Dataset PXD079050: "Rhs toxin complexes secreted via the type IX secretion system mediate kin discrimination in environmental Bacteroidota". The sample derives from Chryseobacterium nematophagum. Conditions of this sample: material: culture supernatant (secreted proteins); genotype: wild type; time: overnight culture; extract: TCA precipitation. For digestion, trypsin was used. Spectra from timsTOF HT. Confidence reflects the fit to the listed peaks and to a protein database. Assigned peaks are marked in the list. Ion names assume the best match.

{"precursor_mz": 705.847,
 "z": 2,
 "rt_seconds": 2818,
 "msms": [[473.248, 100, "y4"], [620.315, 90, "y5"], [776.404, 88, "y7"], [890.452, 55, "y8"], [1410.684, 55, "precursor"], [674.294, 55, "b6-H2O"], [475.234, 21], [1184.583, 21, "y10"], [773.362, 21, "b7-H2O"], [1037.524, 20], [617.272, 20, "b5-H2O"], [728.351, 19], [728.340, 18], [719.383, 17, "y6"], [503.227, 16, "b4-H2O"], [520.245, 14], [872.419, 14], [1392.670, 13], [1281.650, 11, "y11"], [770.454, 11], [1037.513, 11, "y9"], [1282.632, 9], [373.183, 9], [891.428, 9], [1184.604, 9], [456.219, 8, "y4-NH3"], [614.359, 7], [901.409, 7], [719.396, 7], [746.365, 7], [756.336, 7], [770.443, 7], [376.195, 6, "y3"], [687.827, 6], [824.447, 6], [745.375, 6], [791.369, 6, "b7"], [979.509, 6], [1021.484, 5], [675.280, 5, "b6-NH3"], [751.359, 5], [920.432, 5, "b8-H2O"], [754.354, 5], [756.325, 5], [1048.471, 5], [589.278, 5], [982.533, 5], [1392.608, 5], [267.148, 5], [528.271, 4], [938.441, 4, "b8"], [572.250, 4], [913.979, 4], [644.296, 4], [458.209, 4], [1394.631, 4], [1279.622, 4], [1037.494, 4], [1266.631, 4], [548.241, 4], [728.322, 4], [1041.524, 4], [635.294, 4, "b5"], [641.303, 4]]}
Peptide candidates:
* Q[Deamidated]PFFNGVFPSNR (highly likely, 95%)
Explained intensity: 65%
Bond coverage: 9 of 11
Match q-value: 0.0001
Neutral mass: 1409.679 Da
Residues the ladder does not order: S10-R12